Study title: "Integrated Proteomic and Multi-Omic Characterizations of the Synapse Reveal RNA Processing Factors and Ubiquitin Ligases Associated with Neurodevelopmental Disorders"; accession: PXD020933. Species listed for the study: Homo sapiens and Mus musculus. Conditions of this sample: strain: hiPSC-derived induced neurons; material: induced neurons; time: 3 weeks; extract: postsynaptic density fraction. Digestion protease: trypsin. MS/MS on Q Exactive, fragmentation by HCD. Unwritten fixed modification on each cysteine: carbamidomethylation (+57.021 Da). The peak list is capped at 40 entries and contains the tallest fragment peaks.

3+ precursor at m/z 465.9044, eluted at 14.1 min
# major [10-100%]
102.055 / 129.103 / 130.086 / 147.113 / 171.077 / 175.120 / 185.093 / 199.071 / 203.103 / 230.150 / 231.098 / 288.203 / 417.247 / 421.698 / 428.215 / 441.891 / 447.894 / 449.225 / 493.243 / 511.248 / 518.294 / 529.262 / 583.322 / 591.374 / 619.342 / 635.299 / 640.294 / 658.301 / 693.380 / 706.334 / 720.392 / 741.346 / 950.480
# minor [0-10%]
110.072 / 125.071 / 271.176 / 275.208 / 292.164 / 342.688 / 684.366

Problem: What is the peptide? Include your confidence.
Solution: ESTKTETTTEIR
Estimated probability: 99%

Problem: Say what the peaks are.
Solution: 102.06 a1 | 175.12 y1 | 185.09 TT-H2O internal | 199.07 b2-H2O | 203.10 TT internal | 230.15 TK internal | 231.10 TE internal | 271.18 y2-NH3 | 288.20 y2 | 417.25 y3 | 428.22 b4-H2O | 518.29 y4 | 529.26 b5-H2O | 619.34 y5 | 658.30 b6-H2O | 720.39 y6 | 950.48 y8

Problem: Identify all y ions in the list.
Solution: y1, y2, y3, y4, y5, y6 and y8.

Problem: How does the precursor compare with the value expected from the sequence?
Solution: m/z calculated: 465.9036. Resulting error: +1.8 ppm.

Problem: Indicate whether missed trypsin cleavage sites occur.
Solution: Missed cleavage count: 1; located after K4.